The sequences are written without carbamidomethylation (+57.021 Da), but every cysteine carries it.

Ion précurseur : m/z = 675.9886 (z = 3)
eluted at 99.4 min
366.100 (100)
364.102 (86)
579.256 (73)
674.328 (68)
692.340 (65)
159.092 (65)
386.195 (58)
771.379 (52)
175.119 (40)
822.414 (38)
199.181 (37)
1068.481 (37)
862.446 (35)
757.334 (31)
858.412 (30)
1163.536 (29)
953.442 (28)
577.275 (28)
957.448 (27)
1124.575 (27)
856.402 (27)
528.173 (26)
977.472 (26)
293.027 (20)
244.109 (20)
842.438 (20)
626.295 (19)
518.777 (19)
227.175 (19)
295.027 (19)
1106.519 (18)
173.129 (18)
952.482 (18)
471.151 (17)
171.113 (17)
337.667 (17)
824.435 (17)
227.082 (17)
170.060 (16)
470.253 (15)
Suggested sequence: QQSHLFDNVTVMANYMK
ID confidence: fairly high
PTMs: none | Chemical formula: C88H136N24O27S2 | Monoisotopic mass: 2024.9448 Da | Matched intensity: 10% | Bonds covered: 4 of 16 | From protein: 5'-nucleotidase (NEMVEDRAFT_v1g116849, A7SFU1) | Position in protein: 171-187 | Measured neutral mass: 2024.944 Da
Assigned peaks:
366.100 (100) [?]
364.102 (86) [?]
579.256 (73) [?]
674.328 (68) [?]
692.340 (65) [?]
159.092 (65) [?]
386.195 (58) [?]
771.379 (52) [?]
175.119 (40) [?]
822.414 (38) [?]
199.181 (37) [?]
1068.481 (37) [?]
862.446 (35) [?]
757.334 (31) [y6]
858.412 (30) [?]
1163.536 (29) [?]
953.442 (28) [?]
577.275 (28) [b5-NH3]
957.448 (27) [y8]
1124.575 (27) [?]
856.402 (27) [b7]
528.173 (26) [?]
977.472 (26) [?]
293.027 (20) [?]
244.109 (20) [?]
842.438 (20) [?]
626.295 (19) [y5]
518.777 (19) [?]
227.175 (19) [?]
295.027 (19) [?]
1106.519 (18) [?]
173.129 (18) [?]
952.482 (18) [?]
471.151 (17) [?]
171.113 (17) [?]
337.667 (17) [?]
824.435 (17) [?]
227.082 (17) [?]
170.060 (16) [?]
470.253 (15) [?]

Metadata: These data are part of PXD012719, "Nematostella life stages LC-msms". The sample originates from Nematostella vectensis. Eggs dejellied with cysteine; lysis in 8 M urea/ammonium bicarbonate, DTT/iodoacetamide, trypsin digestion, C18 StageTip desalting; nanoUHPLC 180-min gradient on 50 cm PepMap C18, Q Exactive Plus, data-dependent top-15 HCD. Protease for the digest: trypsin. Note that fragmentation was by HCD.